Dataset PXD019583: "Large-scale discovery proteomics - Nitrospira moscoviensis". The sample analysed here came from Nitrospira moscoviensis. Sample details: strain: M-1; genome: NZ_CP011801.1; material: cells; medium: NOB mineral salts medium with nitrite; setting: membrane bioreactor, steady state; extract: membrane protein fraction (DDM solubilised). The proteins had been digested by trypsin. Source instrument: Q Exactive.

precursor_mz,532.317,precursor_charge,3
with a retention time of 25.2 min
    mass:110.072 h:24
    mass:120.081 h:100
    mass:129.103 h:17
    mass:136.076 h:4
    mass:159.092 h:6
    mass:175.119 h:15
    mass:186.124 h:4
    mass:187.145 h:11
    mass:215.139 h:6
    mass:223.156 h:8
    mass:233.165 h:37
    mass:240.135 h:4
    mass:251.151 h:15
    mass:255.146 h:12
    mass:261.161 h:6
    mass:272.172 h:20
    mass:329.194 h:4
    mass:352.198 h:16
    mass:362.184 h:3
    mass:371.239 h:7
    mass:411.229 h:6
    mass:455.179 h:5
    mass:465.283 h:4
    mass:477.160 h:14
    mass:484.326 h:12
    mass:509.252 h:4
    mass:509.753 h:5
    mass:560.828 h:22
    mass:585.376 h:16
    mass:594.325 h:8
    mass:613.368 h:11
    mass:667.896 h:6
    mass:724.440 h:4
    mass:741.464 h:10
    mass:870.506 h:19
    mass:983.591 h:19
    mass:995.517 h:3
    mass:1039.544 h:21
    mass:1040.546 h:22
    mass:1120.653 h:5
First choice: FLTIHLEKELVPR (very strong, 99%)
Modifications: none
Calculated mass: 1593.9243 Da
Intensity explained: 73%
Protein: Small ribosomal subunit protein bS6 (rpsF, A0A0K2G8Z5)
Protein's organism: Nitrospira moscoviensis
Interpreted peaks: 110.07 imm. H, 120.08 imm. F, 175.12 y1, 186.12 y3++, 187.15 int. LT-CO, 215.14 int. LT, 223.16 int. IH-CO, 233.17 a2, 251.15 int. IH, 255.15 y2-NH3, 261.16 b2, 272.17 y2, 352.20 int. TIH, 371.24 y3, 465.28 int. LTIH, 484.33 y4, 560.83 y9++, 613.37 y5, 667.90 y11++, 724.44 y12++, 741.46 y6, 870.51 y7, 983.59 y8, 1120.65 y9